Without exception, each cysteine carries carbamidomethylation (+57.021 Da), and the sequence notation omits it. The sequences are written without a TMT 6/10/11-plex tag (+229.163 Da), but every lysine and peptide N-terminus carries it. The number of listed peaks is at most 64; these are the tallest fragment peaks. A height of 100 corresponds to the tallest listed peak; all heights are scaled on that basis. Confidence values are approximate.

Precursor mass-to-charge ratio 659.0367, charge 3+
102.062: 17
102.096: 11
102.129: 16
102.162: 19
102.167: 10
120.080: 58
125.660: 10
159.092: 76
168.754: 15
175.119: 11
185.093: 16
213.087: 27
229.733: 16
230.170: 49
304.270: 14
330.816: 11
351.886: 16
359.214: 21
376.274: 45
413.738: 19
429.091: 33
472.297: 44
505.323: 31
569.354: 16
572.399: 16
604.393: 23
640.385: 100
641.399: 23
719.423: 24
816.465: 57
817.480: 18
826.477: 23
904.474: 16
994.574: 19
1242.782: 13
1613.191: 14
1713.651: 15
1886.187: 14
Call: ELPAWVSFPDVEK
Match confidence: almost certain
Not ruled out: n/a
Modifications: only the fixed ones; Molecular formula: C88[13C]8H145N17[15N]2O25; Calculated mass: 1974.0868 Da; Error: +0.7 ppm; Explained intensity: 64%; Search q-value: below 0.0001; Protein match: Extended synaptotagmin-1 (Esyt1, Q9Z1X1); Residues the ladder does not order: V6-F8
Assignments:
- 120.08: imm. F
- 159.09: imm. W
- 185.09: internal PD-CO
- 213.09: internal PD
- 230.17: whole tag
- 359.21: b1
- 376.27: y1
- 472.30: b2
- 505.32: y2
- 569.35: b3
- 604.39: y3
- 640.39: b4
- 719.42: y4
- 816.47: y5
- 826.48: b5
- 994.57: b7-H2O

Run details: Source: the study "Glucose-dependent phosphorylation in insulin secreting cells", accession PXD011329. Species of origin: Rattus norvegicus. The sample: strain: INS-1E; material: cell lysate; medium: Krebs-Ringer bicarbonate HEPES buffer; multiplexed conditions: high glucose 16.7 mM and low glucose 2.5 mM at 5, 30 and 60 min. The protease here was trypsin. The experiment used LTQ Orbitrap Elite as its mass spectrometer.